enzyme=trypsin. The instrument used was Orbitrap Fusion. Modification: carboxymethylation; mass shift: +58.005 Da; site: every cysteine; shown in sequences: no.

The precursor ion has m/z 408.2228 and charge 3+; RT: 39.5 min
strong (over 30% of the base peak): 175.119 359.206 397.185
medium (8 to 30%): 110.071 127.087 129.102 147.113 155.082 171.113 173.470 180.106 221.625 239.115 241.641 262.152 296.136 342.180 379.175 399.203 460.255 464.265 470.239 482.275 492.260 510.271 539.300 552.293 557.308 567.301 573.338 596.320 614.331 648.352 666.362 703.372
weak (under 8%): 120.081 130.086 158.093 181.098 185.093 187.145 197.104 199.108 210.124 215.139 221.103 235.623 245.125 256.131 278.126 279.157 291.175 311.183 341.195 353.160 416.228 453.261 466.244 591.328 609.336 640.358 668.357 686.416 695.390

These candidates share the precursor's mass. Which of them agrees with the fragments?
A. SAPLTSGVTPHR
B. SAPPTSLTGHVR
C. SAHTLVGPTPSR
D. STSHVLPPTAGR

Option C.

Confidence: 0.99
Marked peaks:
m/z 110.071: imm(H)
m/z 127.087: int(GP-CO)
m/z 155.082: int(GP)
m/z 158.093: y1-NH3
m/z 171.113: int(PT-CO)
m/z 175.119: y1
m/z 180.106: y3++
m/z 181.098: int(PT-H2O)
m/z 185.093: int(PS)
m/z 187.145: int(TL-CO)
m/z 199.108: int(PT)
m/z 215.139: int(TL)
m/z 221.103: int(HT-H2O)
m/z 221.625: y4-H2O++
m/z 239.115: int(HT)
m/z 245.125: y2-NH3
m/z 256.131: int(GPT)
m/z 262.152: y2
m/z 278.126: b3-H2O
m/z 279.157: y5++
m/z 296.136: b3
m/z 341.195: y3-H2O
m/z 342.180: y3-NH3
m/z 359.206: y3
m/z 379.175: b4-H2O
m/z 397.185: b4
m/z 460.255: y4
m/z 464.265: y9++
m/z 482.275: a5
m/z 492.260: b5-H2O
m/z 510.271: b5
m/z 539.300: y5-H2O
m/z 557.308: y5
m/z 591.328: b6-H2O
m/z 596.320: y6-H2O
m/z 609.336: b6
m/z 614.331: y6
m/z 648.352: b7-H2O
m/z 666.362: b7
m/z 695.390: y7-H2O